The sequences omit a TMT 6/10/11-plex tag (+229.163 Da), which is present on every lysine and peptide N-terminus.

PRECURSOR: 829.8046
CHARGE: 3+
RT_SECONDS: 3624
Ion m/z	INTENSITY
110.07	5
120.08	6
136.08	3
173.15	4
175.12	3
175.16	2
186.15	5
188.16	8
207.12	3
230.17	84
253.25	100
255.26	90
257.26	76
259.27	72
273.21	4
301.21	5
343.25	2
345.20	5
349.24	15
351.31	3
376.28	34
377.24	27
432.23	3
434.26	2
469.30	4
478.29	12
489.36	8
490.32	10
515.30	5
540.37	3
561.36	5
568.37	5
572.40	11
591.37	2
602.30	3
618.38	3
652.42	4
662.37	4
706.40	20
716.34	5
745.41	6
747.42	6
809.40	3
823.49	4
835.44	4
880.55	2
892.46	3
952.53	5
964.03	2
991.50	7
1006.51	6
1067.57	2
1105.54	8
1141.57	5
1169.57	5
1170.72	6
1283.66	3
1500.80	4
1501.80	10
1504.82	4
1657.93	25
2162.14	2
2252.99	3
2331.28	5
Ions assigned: 376.28 y1, 572.40 y3, 1170.72 y8, 964.03 y15 2+, 377.24 b1, 490.32 b2, 561.36 b3, 618.38 b4, 747.42 b5, 991.50 b7, 1105.54 b8, 349.24 a1, 120.08 imm F, 230.17 tag ion
Candidate: FLAGEEDNVISQVQRPVK
Confidence in the match: confident, 99%
Modifications: only the fixed ones | Elemental formula: C105[13C]8H185N27[15N]2O33 | Calculated mass: 2486.3899 Da | Mass error: +0.8 ppm | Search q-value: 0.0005 | Protein: Vicilin 47k (vc-2, D3VNE2) | Precursor neutral mass: 2486.392 Da | Specificity: one end was not made by the enzyme | Residues whose order the peaks leave open: E6-D7, V9-I10, S11-R15, P16-V17

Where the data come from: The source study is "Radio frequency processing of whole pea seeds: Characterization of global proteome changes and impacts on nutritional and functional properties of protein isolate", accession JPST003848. Derived from Lathyrus oleraceus subsp. oleraceus. Recorded for this sample: material: seed protein isolate. Digestion protease: trypsin. Recorded on Q Exactive.